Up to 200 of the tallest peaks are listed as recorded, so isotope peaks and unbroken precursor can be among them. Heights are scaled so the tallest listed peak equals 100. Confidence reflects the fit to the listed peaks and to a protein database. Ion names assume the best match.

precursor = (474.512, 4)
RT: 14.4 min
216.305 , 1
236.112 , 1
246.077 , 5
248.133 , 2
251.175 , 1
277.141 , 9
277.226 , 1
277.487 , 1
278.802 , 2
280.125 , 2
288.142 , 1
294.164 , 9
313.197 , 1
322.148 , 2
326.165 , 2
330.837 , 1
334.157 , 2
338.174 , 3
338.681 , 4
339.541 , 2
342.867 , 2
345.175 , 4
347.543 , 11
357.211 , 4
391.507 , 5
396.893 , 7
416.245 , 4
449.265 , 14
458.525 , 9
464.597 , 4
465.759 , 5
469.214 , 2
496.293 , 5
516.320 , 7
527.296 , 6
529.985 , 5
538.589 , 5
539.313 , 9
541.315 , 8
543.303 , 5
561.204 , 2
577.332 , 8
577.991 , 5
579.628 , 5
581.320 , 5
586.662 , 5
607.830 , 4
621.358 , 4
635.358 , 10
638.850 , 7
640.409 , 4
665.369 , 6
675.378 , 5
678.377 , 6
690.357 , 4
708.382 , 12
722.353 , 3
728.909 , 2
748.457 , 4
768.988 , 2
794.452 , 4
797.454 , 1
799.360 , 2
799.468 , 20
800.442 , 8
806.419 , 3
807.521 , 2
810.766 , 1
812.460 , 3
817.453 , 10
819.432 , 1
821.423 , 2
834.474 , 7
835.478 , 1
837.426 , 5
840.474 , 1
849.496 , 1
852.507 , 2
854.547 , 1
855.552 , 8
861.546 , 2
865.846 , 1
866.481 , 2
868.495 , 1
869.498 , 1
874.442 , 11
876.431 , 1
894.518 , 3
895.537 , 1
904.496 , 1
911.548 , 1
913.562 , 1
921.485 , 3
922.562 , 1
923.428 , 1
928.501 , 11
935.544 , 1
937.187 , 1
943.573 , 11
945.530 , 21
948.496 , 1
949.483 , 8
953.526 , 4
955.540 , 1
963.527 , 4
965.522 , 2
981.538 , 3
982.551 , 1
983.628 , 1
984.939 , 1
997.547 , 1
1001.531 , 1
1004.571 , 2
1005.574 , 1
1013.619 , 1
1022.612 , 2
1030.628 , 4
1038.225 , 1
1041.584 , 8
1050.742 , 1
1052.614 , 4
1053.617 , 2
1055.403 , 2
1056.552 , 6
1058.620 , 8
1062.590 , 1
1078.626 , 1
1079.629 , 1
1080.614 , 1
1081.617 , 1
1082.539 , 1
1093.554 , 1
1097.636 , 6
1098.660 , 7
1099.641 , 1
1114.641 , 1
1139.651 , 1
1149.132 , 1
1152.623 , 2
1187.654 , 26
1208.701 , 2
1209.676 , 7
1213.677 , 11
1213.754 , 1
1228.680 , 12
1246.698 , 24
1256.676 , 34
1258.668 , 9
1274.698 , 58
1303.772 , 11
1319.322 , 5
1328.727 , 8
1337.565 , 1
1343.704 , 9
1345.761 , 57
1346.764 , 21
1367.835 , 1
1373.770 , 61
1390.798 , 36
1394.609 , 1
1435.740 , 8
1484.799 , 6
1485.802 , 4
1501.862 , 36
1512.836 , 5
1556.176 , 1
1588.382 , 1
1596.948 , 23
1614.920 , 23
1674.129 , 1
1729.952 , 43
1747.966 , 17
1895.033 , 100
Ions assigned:
621.358	y5
708.382	y6
837.426	y7
1078.626	y9
1390.798	y12
586.662	y16(3+)
294.164	b2
817.453	b8
945.530	b9
1058.620	b10
1187.654	b11
1274.698	b12
1373.770	b13
1501.862	b14
1614.920	b15
1729.952	b16
577.332	b16(3+)
690.357	y6-H2O
819.432	y7-H2O
277.141	b2-NH3
800.442	b8-NH3
928.501	b9-NH3
1041.584	b10-NH3
1256.676	b12-H2O
678.377	b13-H2O(2+)
1484.799	b14-NH3
1596.948	b15-H2O
799.468	b15-NH3(2+)
1030.628	a10
1246.698	a12
1345.761	a13
1895.033	p
313.197	GRV internal
357.211	KLD internal
1079.629	y9+i
1346.764	a13+i
1485.802	b14-NH3+i
Match: HRPGGGRVKIESVKLDF, very strong
Organism: Rattus norvegicus | Stretches of unproven order: P3-G5, G6-V8

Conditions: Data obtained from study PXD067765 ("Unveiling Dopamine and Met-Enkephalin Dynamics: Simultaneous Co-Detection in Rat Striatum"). organism=Rattus norvegicus. Sample conditions: material: striatal slice releasate; extract: C18 microbead capture. No digest: the peptides were measured without adding a protease. Instrument: timsTOF Pro 2.